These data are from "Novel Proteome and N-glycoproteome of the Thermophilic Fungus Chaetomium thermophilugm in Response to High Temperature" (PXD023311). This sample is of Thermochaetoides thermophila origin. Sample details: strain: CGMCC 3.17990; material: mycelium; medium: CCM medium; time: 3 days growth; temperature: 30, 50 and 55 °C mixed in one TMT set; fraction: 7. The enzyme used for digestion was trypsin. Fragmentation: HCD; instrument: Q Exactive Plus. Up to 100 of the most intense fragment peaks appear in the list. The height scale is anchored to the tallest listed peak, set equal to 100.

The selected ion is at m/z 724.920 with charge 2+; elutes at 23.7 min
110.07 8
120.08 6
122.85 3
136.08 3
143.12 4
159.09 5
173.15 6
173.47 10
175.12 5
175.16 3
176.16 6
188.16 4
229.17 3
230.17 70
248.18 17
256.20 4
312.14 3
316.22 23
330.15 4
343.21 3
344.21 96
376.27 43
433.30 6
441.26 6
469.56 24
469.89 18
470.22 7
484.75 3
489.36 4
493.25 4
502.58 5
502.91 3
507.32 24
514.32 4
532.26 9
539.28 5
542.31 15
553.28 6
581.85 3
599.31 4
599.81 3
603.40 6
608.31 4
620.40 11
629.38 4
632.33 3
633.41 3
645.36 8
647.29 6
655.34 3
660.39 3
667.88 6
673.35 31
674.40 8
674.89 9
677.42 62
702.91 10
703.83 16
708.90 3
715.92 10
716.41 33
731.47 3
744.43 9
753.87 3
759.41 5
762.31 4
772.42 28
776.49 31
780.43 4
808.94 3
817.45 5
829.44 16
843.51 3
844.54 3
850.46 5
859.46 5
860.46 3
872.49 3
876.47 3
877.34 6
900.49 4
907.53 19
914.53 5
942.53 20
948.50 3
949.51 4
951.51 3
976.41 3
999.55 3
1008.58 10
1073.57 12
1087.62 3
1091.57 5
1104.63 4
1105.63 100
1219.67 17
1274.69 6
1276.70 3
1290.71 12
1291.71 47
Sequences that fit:
#1 (+229.16)-NPTMVGLMK(+229.16)	99%
Elemental formula: C58[13C]8H115N13[15N]2O16S2 | Theoretical neutral mass: 1447.8297 Da | Matched intensity: 60% | Bond coverage: 8 of 8 | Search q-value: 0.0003 | Protein: D-2-hydroxyglutarate dehydrogenase, mitochondrial (CTHT_0069840, G0SHF5) | Position in protein: 526-534 | Species: Chaetomium thermophilum | Neutral mass: 1447.825 Da | Residues whose order the peaks leave open: none
Ions assigned: y_1 +K(+229.16) = 376.27, y_2 +M = 507.32, y_3 +L = 620.40, y_4 +G = 677.42, y_5 +V = 776.49, y_6 +M = 907.53, y_7 +T = 1008.58, y_8 +P = 1105.63, b_1 +(+229.16)-N = 344.21, b_2 +P = 441.26, b_3 +T = 542.31, b_4 +M = 673.35, b_5 +V = 772.42, b_6 +G = 829.44, b_7 +L = 942.53, b_8 +M = 1073.57, y_4-NH3 = 660.39, y_8-H2O = 1087.62, b_4-H2O = 655.34, a_1 = 316.22, a_3 = 514.32, a_4 = 645.36, a_7 = 914.53, precursor-H2O++ = 715.92, precursor-NH3++ = 716.41, internal PTM-H2O = 312.14, internal PTM = 330.15, intact tag = 230.17